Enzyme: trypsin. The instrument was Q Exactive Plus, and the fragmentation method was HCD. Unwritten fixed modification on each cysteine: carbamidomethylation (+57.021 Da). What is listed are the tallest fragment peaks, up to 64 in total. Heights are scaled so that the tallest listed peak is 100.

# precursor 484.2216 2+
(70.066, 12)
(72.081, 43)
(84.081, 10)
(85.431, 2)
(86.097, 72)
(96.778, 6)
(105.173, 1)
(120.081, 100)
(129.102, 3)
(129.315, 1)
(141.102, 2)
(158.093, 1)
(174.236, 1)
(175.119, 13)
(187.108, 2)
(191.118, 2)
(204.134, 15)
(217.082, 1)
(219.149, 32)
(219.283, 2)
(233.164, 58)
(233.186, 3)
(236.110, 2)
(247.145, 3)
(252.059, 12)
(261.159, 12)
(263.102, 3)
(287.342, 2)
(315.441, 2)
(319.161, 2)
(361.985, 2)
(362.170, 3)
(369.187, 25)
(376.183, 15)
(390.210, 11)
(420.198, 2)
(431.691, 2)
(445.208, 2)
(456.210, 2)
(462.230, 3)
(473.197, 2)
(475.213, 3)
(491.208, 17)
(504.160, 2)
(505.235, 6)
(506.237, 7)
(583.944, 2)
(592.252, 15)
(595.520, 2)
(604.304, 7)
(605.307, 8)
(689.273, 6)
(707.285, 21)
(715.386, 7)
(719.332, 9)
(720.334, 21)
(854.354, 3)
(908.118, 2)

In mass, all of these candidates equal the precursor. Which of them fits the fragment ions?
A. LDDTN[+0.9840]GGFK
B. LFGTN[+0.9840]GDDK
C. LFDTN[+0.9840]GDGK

The peptide is LFDTN[+0.9840]GDGK (C). Ion types: b and y; matched: 1 for A, 3 for B and 8 for C.

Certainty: 99%
Fragment matches:
84.081 imm K-NH3
86.097 imm L/I
120.081 imm F
129.102 y1-H2O
187.108 y2-NH3
204.134 y2
217.082 int DT
233.164 a2
261.159 b2
263.102 int FD
319.161 y3
376.183 b3
473.197 y5-H2O
475.213 prec-H2O++
491.208 y5
592.252 b5
689.273 y7-H2O
707.285 y7
854.354 y8